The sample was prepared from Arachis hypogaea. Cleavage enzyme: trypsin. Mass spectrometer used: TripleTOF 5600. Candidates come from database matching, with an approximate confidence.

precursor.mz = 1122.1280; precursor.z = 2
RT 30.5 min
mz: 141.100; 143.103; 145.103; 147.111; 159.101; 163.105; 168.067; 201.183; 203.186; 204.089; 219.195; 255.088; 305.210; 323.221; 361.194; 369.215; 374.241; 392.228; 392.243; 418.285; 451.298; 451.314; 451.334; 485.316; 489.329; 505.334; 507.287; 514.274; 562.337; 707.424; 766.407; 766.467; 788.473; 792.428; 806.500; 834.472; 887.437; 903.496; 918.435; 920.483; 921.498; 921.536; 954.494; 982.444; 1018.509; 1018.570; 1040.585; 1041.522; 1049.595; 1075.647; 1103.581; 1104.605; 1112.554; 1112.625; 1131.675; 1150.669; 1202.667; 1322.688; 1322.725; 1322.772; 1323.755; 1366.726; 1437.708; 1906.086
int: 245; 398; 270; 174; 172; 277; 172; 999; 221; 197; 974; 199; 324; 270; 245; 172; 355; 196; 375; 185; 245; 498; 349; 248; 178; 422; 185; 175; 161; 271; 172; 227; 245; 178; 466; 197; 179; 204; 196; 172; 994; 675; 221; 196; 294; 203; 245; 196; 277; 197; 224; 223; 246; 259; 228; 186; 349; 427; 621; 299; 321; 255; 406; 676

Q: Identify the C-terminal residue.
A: The residue is lysine (K).

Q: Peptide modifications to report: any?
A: Yes. Modification list: an iTRAQ 8-plex tag on the N-terminus and an iTRAQ 8-plex tag on K15.

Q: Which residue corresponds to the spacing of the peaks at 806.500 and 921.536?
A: Between the peaks lies a gap of 115.036, matching aspartate (D), for which the residue mass is 115.027.

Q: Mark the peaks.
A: {"y1 +K[+304.2054]": 451.314, "y9": 1322.725, "b1 +[+304.2054]-S": 392.243, "b2 +I": 505.334, "b4 +TT": 707.424, "b5 +V": 806.500, "b6 +D": 921.536, "b7 +P": 1018.570, "b8 +L": 1131.675, "b5-H2O": 788.473, "b6-H2O": 903.496, "int(PLAS)": 369.215}

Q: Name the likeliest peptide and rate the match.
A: [+304.2054]-SITTVDPLASSTWEK[+304.2054] (prob. 0.99)

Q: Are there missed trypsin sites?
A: No site was missed.